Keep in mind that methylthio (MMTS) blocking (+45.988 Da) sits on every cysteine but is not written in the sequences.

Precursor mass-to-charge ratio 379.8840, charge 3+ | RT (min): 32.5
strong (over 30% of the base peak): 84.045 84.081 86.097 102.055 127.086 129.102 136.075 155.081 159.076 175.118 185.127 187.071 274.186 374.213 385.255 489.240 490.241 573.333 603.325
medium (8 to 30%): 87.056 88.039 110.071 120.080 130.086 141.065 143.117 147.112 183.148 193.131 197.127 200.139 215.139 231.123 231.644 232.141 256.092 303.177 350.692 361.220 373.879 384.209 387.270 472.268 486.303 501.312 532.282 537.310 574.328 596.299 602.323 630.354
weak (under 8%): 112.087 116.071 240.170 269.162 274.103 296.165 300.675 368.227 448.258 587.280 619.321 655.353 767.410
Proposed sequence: ELKHENIVR
Reliability: very high
Chemical formula: C49H84N16O15
Calculated mass: 1136.6302 Da
Matched intensity: 26%
Source protein: Cyclin-dependent protein kinase PHO85 (PHO85, P17157)
Protein's organism: Saccharomyces cerevisiae
Measured neutral mass: 1136.630 Da
Peak labels:
84.05  imm E-18
84.08  imm K-17
86.10  imm L/I
87.06  imm N
102.06  a1
110.07  imm H
112.09  imm R-17
175.12  y1
215.14  a2
274.19  y2
373.88  precursor-18^3
384.21  y6^2
387.27  y3
448.26  y7^2
501.31  y4
619.32  b5-18
630.35  y5
767.41  y6

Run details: The specimen is from Saccharomyces cerevisiae. Conditions of this sample: material: whole cell lysate, affinity pulldown eluate; medium: YPD; time: mid-exponential phase. For digestion, trypsin was used. The instrument was Q Exactive.